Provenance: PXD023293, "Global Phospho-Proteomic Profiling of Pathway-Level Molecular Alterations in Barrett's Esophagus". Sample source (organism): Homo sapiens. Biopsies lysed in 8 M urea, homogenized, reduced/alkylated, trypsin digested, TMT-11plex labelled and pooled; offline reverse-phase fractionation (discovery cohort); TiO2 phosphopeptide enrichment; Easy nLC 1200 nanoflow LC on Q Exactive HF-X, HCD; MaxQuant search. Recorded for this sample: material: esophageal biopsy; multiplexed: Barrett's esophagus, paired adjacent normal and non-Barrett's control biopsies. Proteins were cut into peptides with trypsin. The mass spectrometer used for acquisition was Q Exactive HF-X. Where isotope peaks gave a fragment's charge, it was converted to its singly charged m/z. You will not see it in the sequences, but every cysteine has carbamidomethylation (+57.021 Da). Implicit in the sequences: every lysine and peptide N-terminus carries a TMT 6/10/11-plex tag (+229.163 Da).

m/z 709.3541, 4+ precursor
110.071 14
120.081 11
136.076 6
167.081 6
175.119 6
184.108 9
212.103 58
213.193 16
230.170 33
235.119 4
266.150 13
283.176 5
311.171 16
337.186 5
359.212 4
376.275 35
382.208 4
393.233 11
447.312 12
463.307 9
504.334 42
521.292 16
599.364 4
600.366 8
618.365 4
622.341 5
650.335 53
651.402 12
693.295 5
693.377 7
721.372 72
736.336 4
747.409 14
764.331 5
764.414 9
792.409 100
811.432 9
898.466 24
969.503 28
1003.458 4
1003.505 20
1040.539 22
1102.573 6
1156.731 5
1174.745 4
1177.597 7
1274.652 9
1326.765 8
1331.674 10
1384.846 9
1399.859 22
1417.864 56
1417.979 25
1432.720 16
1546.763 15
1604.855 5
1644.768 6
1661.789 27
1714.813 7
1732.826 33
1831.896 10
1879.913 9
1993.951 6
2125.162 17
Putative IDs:
1. YQEAAPNVAN(+0.98)NTGPHAASCFGAK	50%
2. YQEAAPNVANN(+0.98)TGPHAASCFGAK	45%
Localization is not certain.
Precursor neutral mass: 2833.387 Da
Fragment ions under the best match: 792.409 -> b5; 721.372 -> b4; 212.103 -> int(PN); 650.335 -> b3; 504.334 -> y3; 376.275 -> y1; 230.170 -> whole tag; 1732.826 -> y15; 969.503 -> y7; 1661.789 -> y14; 898.466 -> y6; 1040.539 -> y8; 1003.505 -> b7; 311.171 -> int(PNV); 1432.720 -> y12; 521.292 -> b2; 1546.763 -> y13; 110.071 -> H immonium; 651.402 -> y4; 447.312 -> y2; 393.233 -> b1; 120.081 -> F immonium; 1331.674 -> y11; 1831.896 -> y16; 1274.652 -> y10; 764.414 -> a5; 184.108 -> int(PN-CO); 811.432 -> y5; 693.377 -> a4; 1177.597 -> y9; 1714.813 -> y15-H2O; 1644.768 -> y14-NH3; 136.076 -> Y immonium; 1102.573 -> b8; 622.341 -> a3; 235.119 -> int(PH); 382.208 -> int(APNV)